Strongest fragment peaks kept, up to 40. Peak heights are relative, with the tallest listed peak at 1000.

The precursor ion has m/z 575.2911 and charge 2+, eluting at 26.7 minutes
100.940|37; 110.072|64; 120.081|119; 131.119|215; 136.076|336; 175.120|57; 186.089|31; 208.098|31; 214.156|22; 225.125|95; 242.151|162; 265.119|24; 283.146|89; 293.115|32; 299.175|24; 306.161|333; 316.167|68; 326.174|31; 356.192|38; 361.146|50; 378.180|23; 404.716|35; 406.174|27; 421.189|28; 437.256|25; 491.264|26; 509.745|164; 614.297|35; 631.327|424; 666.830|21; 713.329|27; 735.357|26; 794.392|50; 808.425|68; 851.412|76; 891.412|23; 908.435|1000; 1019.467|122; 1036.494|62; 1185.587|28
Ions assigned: 175.120 is y1; 306.161 is y2; 421.189 is y3; 631.327 is y5; 316.167 is y5 2+; 794.392 is y6; 851.412 is y7; 908.435 is y8; 1036.494 is y9; 242.151 is b2; 299.175 is b3; 356.192 is b4; 614.297 is y5-NH3; 891.412 is y8-NH3; 1019.467 is y9-NH3; 509.745 is y9-H2O 2+; 225.125 is b2-NH3; 214.156 is a2; 186.089 is int QG; 326.174 is int PLD; 406.174 is int QGGY; 136.076 is Imm-Y
Candidate: IQGGYPLDMR
P(correct): 99%
Calculated mass: 1148.5648 Da
Mass error: +2.4 ppm
Intensity explained: 77%
Backbone bonds with an ion: 8 of 9
Source protein: sulfate adenylyltransferase (sat, A0A4P6HMC6)
Position in protein: 272-281
Observed mass: 1148.568 Da
Specificity: one end was not made by the enzyme
Residues whose order the peaks leave open: P6-L7

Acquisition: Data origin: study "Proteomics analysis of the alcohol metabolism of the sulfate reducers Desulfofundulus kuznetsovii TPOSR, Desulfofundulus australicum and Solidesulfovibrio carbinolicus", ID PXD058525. Recorded for this sample: material: cells; genotype: wild type; treatment: electron donor: ethanol; dose: 20 mM; medium: sulfate basal medium with cobalt and vitamin B12; time: mid-exponential phase. Digestion: trypsin. The instrument was Orbitrap Exploris 480, and the fragmentation method was HCD.